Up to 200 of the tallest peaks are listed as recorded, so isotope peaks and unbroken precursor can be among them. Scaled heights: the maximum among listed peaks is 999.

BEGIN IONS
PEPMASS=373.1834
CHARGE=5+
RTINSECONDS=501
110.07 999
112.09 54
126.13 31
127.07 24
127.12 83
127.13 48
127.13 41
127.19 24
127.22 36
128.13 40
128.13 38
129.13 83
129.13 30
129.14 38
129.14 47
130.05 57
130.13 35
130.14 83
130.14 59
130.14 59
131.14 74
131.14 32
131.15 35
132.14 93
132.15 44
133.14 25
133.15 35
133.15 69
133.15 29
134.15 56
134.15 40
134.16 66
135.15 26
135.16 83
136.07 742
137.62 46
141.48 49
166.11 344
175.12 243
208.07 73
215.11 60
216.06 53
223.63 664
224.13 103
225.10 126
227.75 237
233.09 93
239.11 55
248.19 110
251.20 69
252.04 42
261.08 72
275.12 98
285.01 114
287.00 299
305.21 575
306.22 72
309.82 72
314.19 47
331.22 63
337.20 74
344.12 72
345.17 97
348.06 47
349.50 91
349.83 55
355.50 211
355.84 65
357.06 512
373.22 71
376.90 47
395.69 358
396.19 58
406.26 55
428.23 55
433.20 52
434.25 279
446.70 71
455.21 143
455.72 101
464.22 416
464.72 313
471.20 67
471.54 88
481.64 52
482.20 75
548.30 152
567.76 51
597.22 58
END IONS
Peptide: (tmtpro)-ENYSHHTQDDRR
Est. probability: 99%
Modifications: a TMTpro tag on the N-terminus | Chemical formula: C70[13C]7H117N25[15N]2O27 | Precursor mass error: +1.0 ppm | Intensity explained: 74% | Backbone bonds with an ion: 9 of 11 | Species: Homo sapiens | Neutral mass: 1860.881 Da | Residues the ladder does not order: Y3-S4, Q8-D9
Assigned peaks: imm(H) = 110.07, imm(R-NH3) = 112.09, reporter ion = 126.13, reporter ion = 127.12, reporter ion = 127.13, reporter ion = 127.13, reporter ion = 128.13, reporter ion = 128.13, reporter ion = 129.13, reporter ion = 129.13, reporter ion = 129.14, reporter ion = 129.14, reporter ion = 130.13, reporter ion = 130.14, reporter ion = 130.14, reporter ion = 130.14, reporter ion = 131.14, reporter ion = 131.14, reporter ion = 131.15, reporter ion = 132.14, reporter ion = 132.15, reporter ion = 133.14, reporter ion = 133.15, reporter ion = 133.15, reporter ion = 133.15, reporter ion = 134.15, reporter ion = 134.15, reporter ion = 134.16, reporter ion = 135.15, reporter ion = 135.16, imm(Y) = 136.07, y2²⁺ = 166.11, y1 = 175.12, y3-NH3²⁺ = 215.11, y3²⁺ = 223.63, y3²⁺ isotope = 224.13, int(SH) = 225.10, int(HT) = 239.11, int(HH) = 275.12, intact tag = 305.21, intact tag isotope = 306.22, y7³⁺ = 309.82, y2-NH3 = 314.19, y2 = 331.22, y5²⁺ = 345.17, y8³⁺ = 355.50, y8³⁺ isotope = 355.84, y6²⁺ = 395.69, y6²⁺ isotope = 396.19, a1 = 406.26, y3-H2O = 428.23, b1 = 434.25, y7-H2O²⁺ = 455.21, y7-H2O²⁺ isotope = 455.72, y7²⁺ = 464.22, y7²⁺ isotope = 464.72, int(HTQD) = 482.20, b2 = 548.30

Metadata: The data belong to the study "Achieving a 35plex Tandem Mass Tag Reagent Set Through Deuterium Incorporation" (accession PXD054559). Sample organism: Homo sapiens. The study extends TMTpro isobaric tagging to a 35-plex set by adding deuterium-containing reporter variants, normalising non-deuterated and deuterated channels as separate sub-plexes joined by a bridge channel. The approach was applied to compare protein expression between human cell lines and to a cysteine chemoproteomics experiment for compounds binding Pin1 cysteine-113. The protein sample was treated with trypsin for digestion. Fragment ions were generated by HCD.